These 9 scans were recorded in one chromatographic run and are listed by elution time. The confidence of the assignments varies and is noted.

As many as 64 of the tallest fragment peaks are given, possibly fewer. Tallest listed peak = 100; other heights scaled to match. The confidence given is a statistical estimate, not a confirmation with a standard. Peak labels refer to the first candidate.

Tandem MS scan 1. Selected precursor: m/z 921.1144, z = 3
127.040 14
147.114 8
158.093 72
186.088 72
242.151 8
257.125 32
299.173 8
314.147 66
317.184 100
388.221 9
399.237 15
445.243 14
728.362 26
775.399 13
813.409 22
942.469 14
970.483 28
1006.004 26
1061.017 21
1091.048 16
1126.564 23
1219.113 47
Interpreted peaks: -
Top candidate: no reliable match

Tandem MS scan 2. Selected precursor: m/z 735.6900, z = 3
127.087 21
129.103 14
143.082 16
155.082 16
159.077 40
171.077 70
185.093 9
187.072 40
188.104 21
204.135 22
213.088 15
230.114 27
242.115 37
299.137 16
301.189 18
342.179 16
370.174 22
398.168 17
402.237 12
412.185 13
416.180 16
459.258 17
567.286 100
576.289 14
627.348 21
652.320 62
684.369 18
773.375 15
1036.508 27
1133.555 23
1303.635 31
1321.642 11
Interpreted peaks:
int. GP-CO: 127.087
y1-H2O+: 129.103
int. P[+15.9949]G-CO: 143.082
int. GP: 155.082
a2+: 159.077
int. P[+15.9949]G: 171.077
int. AP[+15.9949]: 185.093
b2+: 187.072
y2+: 204.135
int. TGA: 230.114
int. GAP[+15.9949]: 242.115
int. GAP[+15.9949]G: 299.137
b5-H2O+: 398.168
y4+: 402.237
int. P[+15.9949]GAP[+15.9949]G: 412.185
b5+: 416.180
y5+: 459.258
y13-H2O++: 567.286
y13++: 576.289
y7+: 627.348
y15-H2O++: 652.320
y8+: 684.369
y12-H2O+: 1036.508
y13-H2O+: 1133.555
y15-H2O+: 1303.635
y15+: 1321.642
Top candidate: GETGAVGAP[+15.9949]GAP[+15.9949]GPP[+15.9949]GSP[+15.9949]GPAGPTGK (doubtful)

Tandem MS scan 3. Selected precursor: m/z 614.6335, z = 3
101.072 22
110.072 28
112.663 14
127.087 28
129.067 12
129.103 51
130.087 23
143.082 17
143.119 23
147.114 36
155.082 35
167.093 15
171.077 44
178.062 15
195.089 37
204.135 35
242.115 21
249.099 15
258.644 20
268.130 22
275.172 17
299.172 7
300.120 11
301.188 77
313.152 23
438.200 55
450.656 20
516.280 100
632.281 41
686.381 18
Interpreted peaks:
immonium Q: 101.072
immonium H: 110.072
int. GP-CO: 127.087
int. GA: 129.067
y1-H2O+: 129.103
y1-NH3+: 130.087
int. AA: 143.082
y1+: 147.114
int. GP: 155.082
a2+: 167.093
int. P[+15.9949]G: 171.077
b2+: 195.089
y2+: 204.135
int. P[+15.9949]GA: 242.115
y6++: 258.644
int. P[+15.9949]GP: 268.130
y3+: 275.172
int. QGL: 299.172
int. P[+15.9949]GE: 300.120
int. P[+15.9949]GAA: 313.152
int. P[+15.9949]GPP[+15.9949]G: 438.200
y6+: 516.280
b7+: 632.281
y8+: 686.381
Top candidate: GHP[+15.9949]GPP[+15.9949]GPP[+15.9949]GEQGLP[+15.9949]GAAGK (doubtful)

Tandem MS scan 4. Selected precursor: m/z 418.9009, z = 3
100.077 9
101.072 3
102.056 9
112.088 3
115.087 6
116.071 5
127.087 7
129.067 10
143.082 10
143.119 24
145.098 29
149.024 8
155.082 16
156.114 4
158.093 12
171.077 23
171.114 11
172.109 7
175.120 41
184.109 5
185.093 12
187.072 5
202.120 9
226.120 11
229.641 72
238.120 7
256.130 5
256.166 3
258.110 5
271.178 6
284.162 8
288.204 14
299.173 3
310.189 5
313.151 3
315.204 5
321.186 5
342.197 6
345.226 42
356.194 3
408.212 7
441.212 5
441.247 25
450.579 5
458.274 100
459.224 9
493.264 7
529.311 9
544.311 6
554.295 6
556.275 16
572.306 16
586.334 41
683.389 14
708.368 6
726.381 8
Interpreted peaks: -
Top candidate: unidentified

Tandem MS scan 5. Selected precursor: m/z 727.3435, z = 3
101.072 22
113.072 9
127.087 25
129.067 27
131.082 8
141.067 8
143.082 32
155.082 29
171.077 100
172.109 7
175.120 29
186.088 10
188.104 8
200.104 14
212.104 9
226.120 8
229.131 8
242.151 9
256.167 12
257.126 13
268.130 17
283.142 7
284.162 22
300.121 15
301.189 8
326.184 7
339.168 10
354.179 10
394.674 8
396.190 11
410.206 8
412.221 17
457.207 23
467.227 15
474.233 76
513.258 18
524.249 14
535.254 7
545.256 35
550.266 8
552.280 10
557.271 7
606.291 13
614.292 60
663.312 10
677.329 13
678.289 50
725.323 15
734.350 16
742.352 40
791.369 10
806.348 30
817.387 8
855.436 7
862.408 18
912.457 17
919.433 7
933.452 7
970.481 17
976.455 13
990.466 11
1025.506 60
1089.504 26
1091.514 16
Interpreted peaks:
a2+: 101.072
int. GP-CO: 127.087
b2+: 129.067
int. AA: 143.082
int. GP: 155.082
int. P[+15.9949]G: 171.077
a3+: 172.109
y1+: 175.120
int. QG: 186.088
b3+: 200.104
int. AGP: 226.120
a4+: 229.131
int. LQ: 242.151
b4+: 257.126
int. GPP[+15.9949]: 268.130
int. P[+15.9949]GL: 284.162
int. P[+15.9949]GE: 300.121
a5+: 326.184
int. AGPP[+15.9949]: 339.168
b5+: 354.179
y7-H2O++: 394.674
int. PP[+15.9949]GAA: 410.206
int. P[+15.9949]GLQ: 412.221
y4-NH3+: 457.207
b6+: 467.227
y4+: 474.233
y10-CH4SO++: 513.258
b7+: 524.249
int. PP[+15.9949]GPP[+15.9949]G: 535.254
y10++: 545.256
y5-CH4SO+: 557.271
y6-CH4SO+: 614.292
y6+: 678.289
b9+: 734.350
y7-CH4SO+: 742.352
b10+: 791.369
y7+: 806.348
y8-CH4SO+: 855.436
b11+: 862.408
y9-CH4SO+: 912.457
y8+: 919.433
b12+: 933.452
y9+: 976.455
b13+: 990.466
y10-CH4SO+: 1025.506
y10+: 1089.504
b14+: 1091.514
Top candidate: GAAGPP[+15.9949]GPP[+15.9949]GAAGTP[+15.9949]GLQGM[+15.9949]P[+15.9949]GER (leaning)

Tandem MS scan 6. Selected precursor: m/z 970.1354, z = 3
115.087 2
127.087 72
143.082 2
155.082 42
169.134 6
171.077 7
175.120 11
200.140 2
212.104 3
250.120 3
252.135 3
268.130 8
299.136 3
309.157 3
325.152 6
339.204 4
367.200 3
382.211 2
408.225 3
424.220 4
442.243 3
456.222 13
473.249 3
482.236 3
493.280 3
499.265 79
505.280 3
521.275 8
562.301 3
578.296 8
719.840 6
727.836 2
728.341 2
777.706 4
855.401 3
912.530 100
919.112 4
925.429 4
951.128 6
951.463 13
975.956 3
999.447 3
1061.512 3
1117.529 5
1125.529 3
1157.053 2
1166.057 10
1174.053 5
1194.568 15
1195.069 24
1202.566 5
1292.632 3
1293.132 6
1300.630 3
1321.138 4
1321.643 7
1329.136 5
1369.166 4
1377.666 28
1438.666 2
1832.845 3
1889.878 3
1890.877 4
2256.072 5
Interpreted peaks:
a2+: 127.087
int. P[+15.9949]G-CO: 143.082
b2+: 155.082
int. P[+15.9949]G: 171.077
y1+: 175.120
b3-H2O+: 250.120
b3+: 268.130
y6-NH3++: 299.136
b4+: 325.152
int. P[+15.9949]GPV: 367.200
int. P[+15.9949]GPVG: 424.220
y4+: 442.243
y5-NH3+: 482.236
a6+: 493.280
y5+: 499.265
b6+: 521.275
b7+: 578.296
y15++: 719.840
y9+: 855.401
y20++: 925.429
y31+++: 951.128
y31+++ iso1: 951.463
y21++: 975.956
y11+: 999.447
y24++: 1117.529
y25-H2O++: 1157.053
y25++: 1166.057
y26++: 1194.568
y26++ iso1: 1195.069
y28++: 1292.632
y28++ iso1: 1293.132
y29++: 1321.138
y29++ iso1: 1321.643
y30++: 1377.666
y15+: 1438.666
Top candidate: GPP[+15.9949]GPVGPP[+15.9949]GLTGPAGEPGREGSP[+15.9949]GADGP[+15.9949]PGR (doubtful) or GPPGP[+15.9949]VGPP[+15.9949]GLTGPAGEPGREGSP[+15.9949]GADGPP[+15.9949]GR (doubtful)
The site of the modification is ambiguous.

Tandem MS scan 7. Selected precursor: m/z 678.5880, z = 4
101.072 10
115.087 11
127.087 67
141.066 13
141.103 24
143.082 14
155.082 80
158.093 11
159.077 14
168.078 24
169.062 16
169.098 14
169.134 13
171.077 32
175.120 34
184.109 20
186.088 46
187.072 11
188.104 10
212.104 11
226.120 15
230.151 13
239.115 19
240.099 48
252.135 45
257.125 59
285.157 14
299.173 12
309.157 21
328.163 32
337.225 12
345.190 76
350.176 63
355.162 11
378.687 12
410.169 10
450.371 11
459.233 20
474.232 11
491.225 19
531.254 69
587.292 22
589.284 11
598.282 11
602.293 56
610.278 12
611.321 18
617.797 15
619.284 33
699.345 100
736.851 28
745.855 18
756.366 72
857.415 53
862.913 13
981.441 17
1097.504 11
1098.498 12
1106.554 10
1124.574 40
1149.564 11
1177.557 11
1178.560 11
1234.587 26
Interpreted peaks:
a1+: 101.072
int. GP-CO: 127.087
int. AS-H2O: 141.066
int. PA-CO: 141.103
int. P[+15.9949]G-CO: 143.082
int. GP: 155.082
a2+: 158.093
int. AS: 159.077
b2-H2O+: 168.078
b2-NH3+: 169.062
int. PA: 169.098
int. P[+15.9949]G: 171.077
y1+: 175.120
b2+: 186.088
int. GE: 187.072
int. GPA: 226.120
b3-H2O+: 239.115
b3-NH3+: 240.099
int. GPP: 252.135
b3+: 257.125
int. GPPG: 309.157
y3-NH3+: 328.163
y3+: 345.190
y7++: 350.176
int. PAGE: 355.162
y8++: 378.687
b5-NH3+: 410.169
y4+: 474.232
y5+: 531.254
y6+: 602.293
b14-H2O++: 610.278
y13++: 611.321
b14++: 619.284
y7+: 699.345
b17-H2O++: 736.851
b17++: 745.855
y8+: 756.366
y9+: 857.415
b20-NH3++: 862.913
y12-H2O+: 1106.554
y12+: 1124.574
Top candidate: QGAP[+15.9949]GASGDRGPP[+15.9949]GPVGPPGLTGPAGEP[+15.9949]GR (doubtful)

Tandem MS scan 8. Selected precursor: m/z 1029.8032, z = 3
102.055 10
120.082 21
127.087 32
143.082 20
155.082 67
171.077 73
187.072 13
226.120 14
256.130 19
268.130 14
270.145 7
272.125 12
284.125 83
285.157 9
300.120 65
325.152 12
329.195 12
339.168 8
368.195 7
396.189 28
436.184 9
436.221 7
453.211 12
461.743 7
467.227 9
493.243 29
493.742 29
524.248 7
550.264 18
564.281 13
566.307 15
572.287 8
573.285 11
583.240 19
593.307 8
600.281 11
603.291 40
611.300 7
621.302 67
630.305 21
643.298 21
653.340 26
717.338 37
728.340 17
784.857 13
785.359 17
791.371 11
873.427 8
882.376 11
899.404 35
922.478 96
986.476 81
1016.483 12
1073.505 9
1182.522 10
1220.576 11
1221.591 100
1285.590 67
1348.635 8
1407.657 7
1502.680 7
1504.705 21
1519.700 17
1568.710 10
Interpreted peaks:
immonium E: 102.055
immonium F: 120.082
a2+: 127.087
int. P[+15.9949]G-CO: 143.082
b2+: 155.082
int. P[+15.9949]G: 171.077
int. GE: 187.072
int. PQ: 226.120
b3+: 268.130
int. P[+15.9949]GV: 270.145
int. PGE: 284.125
int. GEP[+15.9949]: 300.120
b4+: 325.152
y3+: 329.195
int. P[+15.9949]GPA: 339.168
int. P[+15.9949]GPQ: 396.189
int. PP[+15.9949]GPA: 436.221
int. P[+15.9949]GPQG: 453.211
y10-CH4SO++: 461.743
int. P[+15.9949]GPAGA: 467.227
b6+: 493.243
y10++: 493.742
b7+: 550.264
y6-CH4SO+: 566.307
y5+: 573.285
int. PGEP[+15.9949]GE: 583.240
a8+: 593.307
int. P[+15.9949]GPQGF: 600.281
b8-H2O+: 603.291
y13-CH4SO++: 611.300
b8+: 621.302
y6+: 630.305
y13++: 643.298
y7-CH4SO+: 653.340
y7+: 717.338
y16++: 784.857
y16++ iso1: 785.359
b10+: 791.371
y9+: 873.427
y10-CH4SO+: 922.478
y10+: 986.476
b12+: 1016.483
b13+: 1073.505
b14+: 1220.576
y13-CH4SO+: 1221.591
y13+: 1285.590
b15+: 1348.635
y15-CH4SO+: 1407.657
b17-NH3+: 1502.680
y16-CH4SO+: 1504.705
b17+: 1519.700
y16+: 1568.710
Top candidate: GPP[+15.9949]GPAGAP[+15.9949]GPQGFQGNPGEP[+15.9949]GEP[+15.9949]GVSGPM[+15.9949]GPR (leaning)

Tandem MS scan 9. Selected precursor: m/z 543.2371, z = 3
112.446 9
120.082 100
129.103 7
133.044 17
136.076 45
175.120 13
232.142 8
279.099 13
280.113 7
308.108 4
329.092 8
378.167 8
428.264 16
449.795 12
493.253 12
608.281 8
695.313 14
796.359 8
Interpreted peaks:
immonium F: 120.082
immonium C(cam): 133.044
immonium Y: 136.076
y1+: 175.120
y2+: 232.142
b2+: 279.099
int. FC[+57.0215]-CO: 280.113
int. FC[+57.0215]: 308.108
b3+: 378.167
y4+: 493.253
y5+: 608.281
y6+: 695.313
y7+: 796.359
Top candidate: YDVFC[+57.0215]FTSN[+0.9840]FNGR (leaning) or YDVFC[+57.0215]FTSNFN[+0.9840]GR (doubtful)
The site of the modification is ambiguous.
From protein: Hyaluronan and proteoglycan link protein 1 (HAPLN1, P10915)

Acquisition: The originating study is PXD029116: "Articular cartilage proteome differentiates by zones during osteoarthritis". Taxonomy: Homo sapiens. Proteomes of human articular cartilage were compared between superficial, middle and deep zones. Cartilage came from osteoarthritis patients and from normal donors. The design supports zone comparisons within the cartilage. The sample: material: articular cartilage; extract: deep zone. Digestion enzyme: trypsin. Instrument used: Q Exactive.